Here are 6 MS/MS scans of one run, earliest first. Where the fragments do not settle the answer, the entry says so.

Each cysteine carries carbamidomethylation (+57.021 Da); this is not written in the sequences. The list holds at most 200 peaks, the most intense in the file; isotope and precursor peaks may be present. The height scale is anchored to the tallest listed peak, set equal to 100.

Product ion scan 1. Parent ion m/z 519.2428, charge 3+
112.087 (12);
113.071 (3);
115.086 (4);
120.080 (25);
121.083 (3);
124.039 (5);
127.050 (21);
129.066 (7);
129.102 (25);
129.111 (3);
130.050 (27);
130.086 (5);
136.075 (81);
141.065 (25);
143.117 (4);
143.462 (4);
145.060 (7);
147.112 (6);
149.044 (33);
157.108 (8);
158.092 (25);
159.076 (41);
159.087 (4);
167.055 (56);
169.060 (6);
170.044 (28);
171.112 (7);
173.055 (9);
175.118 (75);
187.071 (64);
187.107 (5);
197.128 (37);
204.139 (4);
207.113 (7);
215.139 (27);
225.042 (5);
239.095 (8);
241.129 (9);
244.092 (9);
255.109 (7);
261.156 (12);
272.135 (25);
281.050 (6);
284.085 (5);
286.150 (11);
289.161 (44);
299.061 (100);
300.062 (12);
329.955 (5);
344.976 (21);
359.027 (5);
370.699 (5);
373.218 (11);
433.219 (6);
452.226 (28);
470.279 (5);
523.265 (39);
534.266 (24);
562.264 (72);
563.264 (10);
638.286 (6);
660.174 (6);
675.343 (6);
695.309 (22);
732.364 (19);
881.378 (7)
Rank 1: none found

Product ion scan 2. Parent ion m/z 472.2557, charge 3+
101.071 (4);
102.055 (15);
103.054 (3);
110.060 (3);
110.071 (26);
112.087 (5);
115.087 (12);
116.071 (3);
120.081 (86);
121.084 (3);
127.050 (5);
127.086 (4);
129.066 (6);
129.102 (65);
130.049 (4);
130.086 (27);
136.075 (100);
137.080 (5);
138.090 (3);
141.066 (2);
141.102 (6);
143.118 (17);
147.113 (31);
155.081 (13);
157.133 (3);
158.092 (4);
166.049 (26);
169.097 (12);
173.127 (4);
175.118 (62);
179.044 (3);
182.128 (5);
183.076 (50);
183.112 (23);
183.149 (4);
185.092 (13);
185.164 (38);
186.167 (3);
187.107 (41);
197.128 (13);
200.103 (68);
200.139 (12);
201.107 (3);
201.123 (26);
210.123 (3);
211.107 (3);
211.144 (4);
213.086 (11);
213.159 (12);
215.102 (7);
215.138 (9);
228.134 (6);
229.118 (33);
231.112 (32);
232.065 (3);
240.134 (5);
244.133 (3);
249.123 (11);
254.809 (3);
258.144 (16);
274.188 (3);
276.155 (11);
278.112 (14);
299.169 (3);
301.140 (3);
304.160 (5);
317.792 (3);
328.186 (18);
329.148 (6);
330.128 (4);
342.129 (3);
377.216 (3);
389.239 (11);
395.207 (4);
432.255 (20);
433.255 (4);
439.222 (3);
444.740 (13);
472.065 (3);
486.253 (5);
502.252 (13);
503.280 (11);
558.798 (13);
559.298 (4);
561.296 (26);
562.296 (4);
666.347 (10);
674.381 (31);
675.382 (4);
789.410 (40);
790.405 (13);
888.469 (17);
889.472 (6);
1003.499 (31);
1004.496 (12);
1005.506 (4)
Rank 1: AQVLDVD[Methyl]VEKER
Confidence in the match: very low
Other contenders: AQVLDVDVE[Methyl]KER - very low
Same sequence; the site is what is uncertain.
Assignments under the best match:
101.071 → immonium Q
102.055 → immonium E
112.087 → immonium R-NH3
158.092 → y1-NH3
175.118 → y1
183.076 → b2-NH3
200.103 → b2
201.107 → b2 13C
299.169 → b3
304.160 → y2
328.186 → int(VLD)
395.207 → y6++
432.255 → y3
433.255 → y3 13C
444.740 → y7++
486.253 → int(D[Methyl]VEK)
502.252 → y8++
558.798 → y9++
559.298 → y9++ 13C
561.296 → y4
562.296 → y4 13C
789.410 → y6
888.469 → y7
889.472 → y7 13C
1003.499 → y8
1004.496 → y8 13C
1005.506 → y8 13C2

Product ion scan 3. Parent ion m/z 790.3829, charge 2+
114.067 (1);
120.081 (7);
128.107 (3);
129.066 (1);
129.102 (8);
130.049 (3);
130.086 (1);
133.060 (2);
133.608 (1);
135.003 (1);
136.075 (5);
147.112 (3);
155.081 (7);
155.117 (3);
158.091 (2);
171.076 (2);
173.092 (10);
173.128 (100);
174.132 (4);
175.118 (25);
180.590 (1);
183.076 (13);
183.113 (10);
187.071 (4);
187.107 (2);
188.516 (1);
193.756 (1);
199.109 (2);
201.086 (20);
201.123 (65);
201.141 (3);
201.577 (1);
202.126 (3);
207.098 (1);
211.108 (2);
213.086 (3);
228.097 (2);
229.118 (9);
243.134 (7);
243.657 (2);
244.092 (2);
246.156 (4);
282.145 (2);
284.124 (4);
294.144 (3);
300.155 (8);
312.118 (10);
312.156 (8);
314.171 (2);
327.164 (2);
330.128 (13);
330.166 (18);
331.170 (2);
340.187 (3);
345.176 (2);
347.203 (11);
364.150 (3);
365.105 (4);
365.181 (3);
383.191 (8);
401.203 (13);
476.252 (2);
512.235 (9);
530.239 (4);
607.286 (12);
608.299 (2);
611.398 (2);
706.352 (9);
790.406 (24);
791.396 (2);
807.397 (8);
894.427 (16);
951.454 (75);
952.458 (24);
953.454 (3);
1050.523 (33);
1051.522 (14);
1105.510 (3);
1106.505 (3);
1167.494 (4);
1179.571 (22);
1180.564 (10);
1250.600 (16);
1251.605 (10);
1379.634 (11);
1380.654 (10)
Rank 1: unknown

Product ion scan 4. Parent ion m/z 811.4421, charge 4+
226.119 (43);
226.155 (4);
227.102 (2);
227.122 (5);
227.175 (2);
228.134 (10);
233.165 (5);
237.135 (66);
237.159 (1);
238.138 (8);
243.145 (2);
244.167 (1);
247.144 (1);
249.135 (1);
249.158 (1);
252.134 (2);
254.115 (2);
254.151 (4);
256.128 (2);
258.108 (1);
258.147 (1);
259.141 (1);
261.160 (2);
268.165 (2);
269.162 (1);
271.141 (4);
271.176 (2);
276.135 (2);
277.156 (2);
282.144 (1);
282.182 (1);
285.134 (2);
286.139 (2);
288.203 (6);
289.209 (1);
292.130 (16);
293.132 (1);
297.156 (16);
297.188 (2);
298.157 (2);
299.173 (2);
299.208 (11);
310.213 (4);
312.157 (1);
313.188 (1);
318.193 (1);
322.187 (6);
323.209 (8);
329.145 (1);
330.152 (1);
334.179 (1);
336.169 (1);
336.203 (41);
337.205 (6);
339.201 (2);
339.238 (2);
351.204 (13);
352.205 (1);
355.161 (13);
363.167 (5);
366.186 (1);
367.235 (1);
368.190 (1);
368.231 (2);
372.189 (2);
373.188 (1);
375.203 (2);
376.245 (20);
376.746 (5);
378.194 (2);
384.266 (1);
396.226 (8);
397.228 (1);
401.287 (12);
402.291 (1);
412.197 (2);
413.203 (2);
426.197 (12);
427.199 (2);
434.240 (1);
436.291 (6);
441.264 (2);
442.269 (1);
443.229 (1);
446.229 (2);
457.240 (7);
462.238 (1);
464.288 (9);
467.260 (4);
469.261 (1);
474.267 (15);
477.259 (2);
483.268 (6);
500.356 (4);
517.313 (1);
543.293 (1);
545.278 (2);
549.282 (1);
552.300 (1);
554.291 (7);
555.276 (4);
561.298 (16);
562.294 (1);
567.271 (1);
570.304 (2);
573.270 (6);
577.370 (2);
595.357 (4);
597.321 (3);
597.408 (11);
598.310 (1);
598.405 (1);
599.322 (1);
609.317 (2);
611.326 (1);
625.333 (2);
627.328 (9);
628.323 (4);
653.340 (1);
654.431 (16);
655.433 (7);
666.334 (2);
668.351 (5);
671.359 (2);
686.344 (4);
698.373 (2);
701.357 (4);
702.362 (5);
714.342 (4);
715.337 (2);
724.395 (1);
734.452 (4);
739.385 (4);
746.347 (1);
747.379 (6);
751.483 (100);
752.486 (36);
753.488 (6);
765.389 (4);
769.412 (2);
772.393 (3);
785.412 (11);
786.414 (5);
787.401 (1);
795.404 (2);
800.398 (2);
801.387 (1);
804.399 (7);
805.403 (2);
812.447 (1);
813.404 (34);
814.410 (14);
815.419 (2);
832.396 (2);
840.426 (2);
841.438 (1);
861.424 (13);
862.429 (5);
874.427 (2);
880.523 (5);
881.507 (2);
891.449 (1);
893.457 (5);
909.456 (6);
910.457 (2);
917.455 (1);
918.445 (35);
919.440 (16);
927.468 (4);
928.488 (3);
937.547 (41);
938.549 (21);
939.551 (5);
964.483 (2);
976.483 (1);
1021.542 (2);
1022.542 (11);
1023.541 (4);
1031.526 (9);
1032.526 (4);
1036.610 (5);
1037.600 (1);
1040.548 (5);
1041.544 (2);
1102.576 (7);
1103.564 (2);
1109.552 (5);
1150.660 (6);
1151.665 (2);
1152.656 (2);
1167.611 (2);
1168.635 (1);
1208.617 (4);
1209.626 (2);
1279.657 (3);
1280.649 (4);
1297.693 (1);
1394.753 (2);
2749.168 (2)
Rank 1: IHVFSAWPQAVANPRVSFLNAGEPGPVLVR[Methyl]
Confidence in the match: low
Assignments:
252.134 → int(PGP)
254.151 → int(GPV)
258.108 → int(AGE)
271.176 → y2-NH3
288.203 → y2
289.209 → y2 13C
297.156 → int(PQA)
298.157 → int(PQA) 13C
299.173 → int(QAV)
299.208 → y5++
310.213 → int(PVL)
351.204 → int(PGPV)
352.205 → int(PGPV) 13C
355.161 → int(AGEP)
367.235 → int(GPVL)
375.203 → int(FLN)
376.245 → y7++
376.746 → y7++ 13C
396.226 → int(PQAV)
397.228 → int(PQAV) 13C
401.287 → y3
402.291 → y3 13C
412.197 → int(WPQ)
462.238 → int(SFLN)
464.288 → int(PGPVL)
467.260 → int(PQAVA)
500.356 → y4
597.408 → y5
654.431 → y6
655.433 → y6 13C
702.362 → b13-H2O++
734.452 → y7-NH3
751.483 → y7
752.486 → y7 13C
753.488 → y7 13C2
769.412 → b21+++
880.523 → y8
937.547 → y9
938.549 → y9 13C
939.551 → y9 13C2

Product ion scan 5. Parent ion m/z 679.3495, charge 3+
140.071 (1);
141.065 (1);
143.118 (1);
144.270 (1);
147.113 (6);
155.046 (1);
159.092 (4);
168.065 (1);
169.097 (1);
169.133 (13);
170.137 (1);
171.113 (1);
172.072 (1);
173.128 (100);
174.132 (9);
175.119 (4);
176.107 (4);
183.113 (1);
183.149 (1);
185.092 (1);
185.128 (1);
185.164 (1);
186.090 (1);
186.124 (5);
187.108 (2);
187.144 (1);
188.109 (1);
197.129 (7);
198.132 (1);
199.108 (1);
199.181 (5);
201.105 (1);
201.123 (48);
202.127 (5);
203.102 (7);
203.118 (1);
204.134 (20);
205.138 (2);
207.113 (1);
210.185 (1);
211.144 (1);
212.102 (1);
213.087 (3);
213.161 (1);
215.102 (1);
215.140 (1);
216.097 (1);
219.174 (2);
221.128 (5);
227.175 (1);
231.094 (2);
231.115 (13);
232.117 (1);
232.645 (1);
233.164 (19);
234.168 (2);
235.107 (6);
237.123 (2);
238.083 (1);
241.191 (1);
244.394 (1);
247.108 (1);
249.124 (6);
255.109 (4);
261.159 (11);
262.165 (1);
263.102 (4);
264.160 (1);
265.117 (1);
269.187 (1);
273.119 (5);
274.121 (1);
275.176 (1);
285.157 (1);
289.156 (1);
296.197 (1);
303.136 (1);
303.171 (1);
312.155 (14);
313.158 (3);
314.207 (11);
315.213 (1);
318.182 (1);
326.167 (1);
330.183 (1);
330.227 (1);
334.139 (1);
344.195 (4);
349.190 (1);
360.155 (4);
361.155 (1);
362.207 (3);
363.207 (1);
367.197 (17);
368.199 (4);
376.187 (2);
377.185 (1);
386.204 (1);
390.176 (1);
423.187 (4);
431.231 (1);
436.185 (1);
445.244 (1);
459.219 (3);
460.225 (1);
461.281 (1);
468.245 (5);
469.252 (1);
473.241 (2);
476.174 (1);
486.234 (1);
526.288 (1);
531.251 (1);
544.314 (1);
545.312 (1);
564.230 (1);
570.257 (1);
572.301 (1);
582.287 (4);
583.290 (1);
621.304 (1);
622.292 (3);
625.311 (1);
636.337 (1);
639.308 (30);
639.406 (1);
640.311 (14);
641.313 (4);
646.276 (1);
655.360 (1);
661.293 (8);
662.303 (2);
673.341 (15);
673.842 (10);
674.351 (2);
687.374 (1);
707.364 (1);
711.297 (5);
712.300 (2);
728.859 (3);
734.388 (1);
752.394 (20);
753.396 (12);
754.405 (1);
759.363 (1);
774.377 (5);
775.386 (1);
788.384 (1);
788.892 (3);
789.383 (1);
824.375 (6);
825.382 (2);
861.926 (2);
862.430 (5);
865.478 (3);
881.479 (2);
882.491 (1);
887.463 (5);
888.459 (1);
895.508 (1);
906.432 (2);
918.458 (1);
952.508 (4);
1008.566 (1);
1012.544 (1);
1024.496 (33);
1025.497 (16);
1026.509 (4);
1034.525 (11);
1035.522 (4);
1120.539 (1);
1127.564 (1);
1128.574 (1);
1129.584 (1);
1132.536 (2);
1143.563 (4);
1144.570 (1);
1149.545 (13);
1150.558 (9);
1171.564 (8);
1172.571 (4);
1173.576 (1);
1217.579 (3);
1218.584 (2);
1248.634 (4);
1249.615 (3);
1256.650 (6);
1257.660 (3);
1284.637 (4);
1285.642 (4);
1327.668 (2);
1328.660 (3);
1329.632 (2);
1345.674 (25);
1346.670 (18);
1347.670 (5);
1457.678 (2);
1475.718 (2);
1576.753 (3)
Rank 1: SLLFTEPVDFLIGNTYGK, carrying a sodium ion in place of a proton (+21.982 Da) at an undetermined site
Confidence in the match: high
Protein: Nitrogenase molybdenum-iron protein beta chain (nifK, A0ABX6EGP1)
Residues: 435-452
Assignments:
143.118 → int(IG-CO)
147.113 → y1
169.133 → int(PV-CO)
170.137 → int(PV-CO) 13C
171.113 → int(IG)
172.072 → int(GN)
173.128 → a2
174.132 → a2 13C
183.113 → b2-H2O
186.124 → y2-H2O
187.108 → y2-NH3
197.129 → int(PV)
198.132 → int(PV) 13C
199.181 → int(LL-CO)
201.123 → b2
202.127 → b2 13C
204.134 → y2
205.138 → y2 13C
216.097 → int(NT)
221.128 → int(FT-CO)
227.175 → int(LL)
231.115 → int(FT-H2O)
232.117 → int(FT-H2O) 13C
233.164 → int(LF-CO)
234.168 → int(LF-CO) 13C
237.123 → int(TY-CO)
247.108 → int(TY-H2O)
249.124 → int(FT)
255.109 → int(GNT-H2O)
261.159 → int(LF)
262.165 → int(LF) 13C
265.117 → int(TY)
273.119 → int(GNT)
274.121 → int(GNT) 13C
285.157 → int(IGN)
296.197 → b3-H2O
314.207 → b3
315.213 → b3 13C
334.139 → int(PVD[Cation:Na])
344.195 → int(LFT-H2O)
349.190 → y3-H2O
362.207 → int(LFT)
363.207 → int(LFT) 13C
367.197 → y3
368.199 → y3 13C
386.204 → int(IGNT)
436.185 → int(GNTY)
461.281 → b4
468.245 → y4
469.252 → y4 13C
544.314 → b5-H2O
582.287 → y5
583.290 → y5 13C
621.304 → y6-H2O
639.308 → y6
640.311 → y6 13C
641.313 → y6 13C2
673.341 → y12++
673.842 → y12++ 13C
728.859 → y13-H2O++
734.388 → y7-H2O
752.394 → y7
753.396 → y7 13C
754.405 → y7 13C2
788.384 → y14++
861.926 → y15++
865.478 → y8
918.458 → y16++
1012.544 → y9
1024.496 → b9
1025.497 → b9 13C
1026.509 → b9 13C2
1132.536 → y10-NH3
1143.563 → a10
1144.570 → a10 13C
1149.545 → y10
1150.558 → y10 13C
1171.564 → b10
1172.571 → b10 13C
1173.576 → b10 13C2
1248.634 → y11
1256.650 → a11
1257.660 → a11 13C
1284.637 → b11
1285.642 → b11 13C
1327.668 → y12-H2O
1328.660 → y12-NH3
1345.674 → y12
1346.670 → y12 13C
1347.670 → y12 13C2

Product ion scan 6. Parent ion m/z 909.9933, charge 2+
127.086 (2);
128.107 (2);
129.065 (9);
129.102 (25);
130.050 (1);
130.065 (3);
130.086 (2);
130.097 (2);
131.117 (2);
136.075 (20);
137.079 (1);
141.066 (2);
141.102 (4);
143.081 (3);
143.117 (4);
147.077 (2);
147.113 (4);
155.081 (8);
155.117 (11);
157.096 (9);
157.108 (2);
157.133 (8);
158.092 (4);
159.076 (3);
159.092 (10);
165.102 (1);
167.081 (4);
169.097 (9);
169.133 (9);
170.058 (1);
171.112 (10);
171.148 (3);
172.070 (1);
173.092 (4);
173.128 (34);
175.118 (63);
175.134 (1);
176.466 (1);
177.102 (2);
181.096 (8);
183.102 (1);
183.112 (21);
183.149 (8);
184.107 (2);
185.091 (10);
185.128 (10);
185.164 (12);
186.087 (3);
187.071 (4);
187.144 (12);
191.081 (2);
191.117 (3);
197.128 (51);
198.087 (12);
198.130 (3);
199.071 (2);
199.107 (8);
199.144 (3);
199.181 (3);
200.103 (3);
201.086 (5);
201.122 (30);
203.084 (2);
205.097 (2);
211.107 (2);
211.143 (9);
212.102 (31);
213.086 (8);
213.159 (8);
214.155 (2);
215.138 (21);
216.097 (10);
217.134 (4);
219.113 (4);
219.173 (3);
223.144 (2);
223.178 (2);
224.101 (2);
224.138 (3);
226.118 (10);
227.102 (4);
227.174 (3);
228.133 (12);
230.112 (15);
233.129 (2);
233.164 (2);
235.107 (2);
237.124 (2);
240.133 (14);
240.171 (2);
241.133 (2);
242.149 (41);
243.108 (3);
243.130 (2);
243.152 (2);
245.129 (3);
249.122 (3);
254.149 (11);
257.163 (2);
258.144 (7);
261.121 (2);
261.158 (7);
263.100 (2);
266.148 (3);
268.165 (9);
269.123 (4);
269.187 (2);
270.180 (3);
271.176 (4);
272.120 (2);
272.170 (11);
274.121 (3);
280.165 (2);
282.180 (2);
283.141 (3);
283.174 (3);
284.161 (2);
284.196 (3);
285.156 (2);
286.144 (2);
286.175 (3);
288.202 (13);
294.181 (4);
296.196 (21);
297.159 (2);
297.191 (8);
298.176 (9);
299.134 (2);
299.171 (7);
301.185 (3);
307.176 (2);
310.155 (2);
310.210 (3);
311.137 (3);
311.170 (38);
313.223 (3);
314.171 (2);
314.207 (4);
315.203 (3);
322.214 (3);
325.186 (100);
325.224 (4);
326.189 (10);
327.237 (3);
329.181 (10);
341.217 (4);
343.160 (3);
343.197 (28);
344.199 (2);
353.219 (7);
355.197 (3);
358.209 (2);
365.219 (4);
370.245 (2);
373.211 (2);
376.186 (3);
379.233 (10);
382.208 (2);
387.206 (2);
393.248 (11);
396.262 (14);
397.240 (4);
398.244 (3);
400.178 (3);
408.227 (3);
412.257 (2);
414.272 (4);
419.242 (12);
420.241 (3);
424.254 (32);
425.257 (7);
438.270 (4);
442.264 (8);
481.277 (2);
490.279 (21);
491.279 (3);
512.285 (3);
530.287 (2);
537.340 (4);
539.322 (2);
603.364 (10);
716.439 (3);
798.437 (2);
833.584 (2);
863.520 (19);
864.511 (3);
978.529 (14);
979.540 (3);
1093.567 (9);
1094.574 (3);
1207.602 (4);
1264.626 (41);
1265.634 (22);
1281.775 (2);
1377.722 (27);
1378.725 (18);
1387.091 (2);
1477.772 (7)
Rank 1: no peptide assigned

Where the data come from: The sample: organism: bioreactor microbial community (Methylocystis, Pseudoxanthomonas, Meiothermus); treatment: methane with selenate as electron acceptor. Digestion protease: trypsin. Fragment spectra were generated by HCD and measured on Q Exactive Plus.